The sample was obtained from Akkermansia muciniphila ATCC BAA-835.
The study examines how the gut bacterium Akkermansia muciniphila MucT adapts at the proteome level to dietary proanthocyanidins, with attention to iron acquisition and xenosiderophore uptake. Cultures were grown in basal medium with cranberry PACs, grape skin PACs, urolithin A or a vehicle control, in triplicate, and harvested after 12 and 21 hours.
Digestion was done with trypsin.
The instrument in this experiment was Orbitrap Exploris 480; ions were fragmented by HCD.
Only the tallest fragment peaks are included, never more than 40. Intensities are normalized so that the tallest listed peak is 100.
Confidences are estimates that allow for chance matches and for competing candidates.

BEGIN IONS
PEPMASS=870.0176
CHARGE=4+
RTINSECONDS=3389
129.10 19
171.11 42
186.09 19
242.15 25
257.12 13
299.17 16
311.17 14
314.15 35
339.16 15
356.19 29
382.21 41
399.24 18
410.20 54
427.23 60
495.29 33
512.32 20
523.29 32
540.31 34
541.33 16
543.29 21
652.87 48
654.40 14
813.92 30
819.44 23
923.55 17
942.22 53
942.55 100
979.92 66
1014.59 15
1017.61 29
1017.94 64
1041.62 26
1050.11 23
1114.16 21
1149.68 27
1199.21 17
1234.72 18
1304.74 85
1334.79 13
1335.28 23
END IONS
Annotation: y1-H2O 129.10; b2 171.11; int AN 186.09; b3 242.15; int ANA 257.12; int NAI 299.17; int GANA 314.15; b4-NH3 339.16; b4 356.19; a5 399.24; b5-NH3 410.20; b5 427.23; a6 512.32; b6-NH3 523.29; b6 540.31; y6 543.29; y12(2+) 652.87; y8 819.44; y28(3+) 942.22; y28(3+) M+1 942.55; y29(3+) 979.92; y19(2+) 1014.59; y30(3+) 1017.61; y30(3+) M+1 1017.94; y20(2+) 1050.11; y21(2+) 1114.16; y22(2+) 1149.68; y23(2+) 1199.21; y24(2+) 1234.72; y12 1304.74; y26(2+) 1334.79; y26(2+) M+1 1335.28
Best match: LGANAILGVSLAVAKAAAIQLNLPLFKYLGGPNAK
Est. probability: 90%
Formula: C162H270N42O42 | Intensity explained: 85% | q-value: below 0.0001 | Precursor neutral mass: 3476.041 Da | Stretches of unproven order: L1-G2, G8-V9, S10-L11, A17-L23, P24-K27, Y28-L29, G30-K35